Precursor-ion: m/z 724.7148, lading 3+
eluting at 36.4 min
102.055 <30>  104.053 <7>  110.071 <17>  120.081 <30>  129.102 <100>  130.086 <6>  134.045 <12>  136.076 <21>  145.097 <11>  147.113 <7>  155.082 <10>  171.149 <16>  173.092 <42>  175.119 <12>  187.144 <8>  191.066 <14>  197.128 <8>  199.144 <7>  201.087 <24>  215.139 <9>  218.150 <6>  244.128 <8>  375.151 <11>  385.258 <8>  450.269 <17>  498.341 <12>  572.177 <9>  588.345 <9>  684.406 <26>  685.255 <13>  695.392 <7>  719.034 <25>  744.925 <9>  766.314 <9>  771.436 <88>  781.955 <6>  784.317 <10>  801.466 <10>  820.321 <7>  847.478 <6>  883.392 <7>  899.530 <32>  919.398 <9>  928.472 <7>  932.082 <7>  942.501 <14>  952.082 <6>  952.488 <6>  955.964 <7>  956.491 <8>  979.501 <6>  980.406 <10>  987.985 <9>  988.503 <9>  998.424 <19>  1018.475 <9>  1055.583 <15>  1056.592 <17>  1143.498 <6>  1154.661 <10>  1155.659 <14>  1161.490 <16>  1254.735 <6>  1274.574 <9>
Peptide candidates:
* VVDIRPFDLVVVKDDSPSGD, very likely, 90%
Elemental formula: C96H154N24O33
Error: +5.3 ppm
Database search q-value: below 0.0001
Protein: NfeD-like C-terminal domain-containing protein (Amuc_1624, B2UM00)
Protein's organism: Akkermansia muciniphila
Measured neutral mass: 2171.123 Da
Assignments:
* 120.081 = immonium F
* 719.034 = parent-NH3(3+)
* 1056.592 = b9 iso1
* 171.149 = a2
* 1055.583 = b9
* 191.066 = y2
* 942.501 = b8
* 134.045 = y1
* 375.151 = y4
* 1154.661 = b10
* 919.398 = y9
* 1018.475 = y10
* 199.144 = b2
* 820.321 = y8

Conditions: This one is from Akkermansia muciniphila ATCC BAA-835. Experimental condition: strain: MucT (ATCC BAA-835); material: cells; medium: basal medium; treatment: vehicle control; time: 21 h. Enzyme used for proteolysis: trypsin. The spectra come from Orbitrap Exploris 480, and fragmentation was by HCD.